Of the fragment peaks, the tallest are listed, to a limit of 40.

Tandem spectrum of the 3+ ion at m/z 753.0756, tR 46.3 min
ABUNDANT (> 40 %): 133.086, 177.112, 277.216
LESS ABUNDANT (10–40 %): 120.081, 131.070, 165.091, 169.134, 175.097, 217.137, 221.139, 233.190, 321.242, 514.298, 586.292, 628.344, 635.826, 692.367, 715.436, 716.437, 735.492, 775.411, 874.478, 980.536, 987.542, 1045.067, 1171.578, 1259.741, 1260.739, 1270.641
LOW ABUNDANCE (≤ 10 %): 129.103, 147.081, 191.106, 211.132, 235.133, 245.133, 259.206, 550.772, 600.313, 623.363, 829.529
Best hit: APEFLNRIDDVIVFNPLER 0.90
PTMs: none | Chemical formula: C103H161N27O30 | Calculated monoisotopic mass: 2256.1903 Da | Precursor error: +6.5 ppm | Matched intensity: 27% | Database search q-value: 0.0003 | From protein: ATPase AAA-2 domain protein (Celly_2413, F0RHG4) | Residues: 732-750 | Cleavage: one end was not made by the enzyme
Peak identities: {"514.298": "y4", "628.344": "y5", "775.411": "y6", "874.478": "y7", "980.536": "y16²⁺", "1045.067": "y17²⁺", "1171.578": "b10", "586.292": "b10²⁺", "1270.641": "b11", "635.826": "b11²⁺", "692.367": "b12²⁺", "120.081": "imm F"}

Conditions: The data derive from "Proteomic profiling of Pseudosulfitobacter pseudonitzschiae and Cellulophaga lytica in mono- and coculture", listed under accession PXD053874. The study covers Cellulophaga lytica and Pseudosulfitobacter pseudonitzschiae. Sample conditions: material: cells from agar colonies; medium: RMAR agar (1.2% agar). The digest was prepared with trypsin. The spectra come from Orbitrap Exploris 480, and fragmentation was by HCD.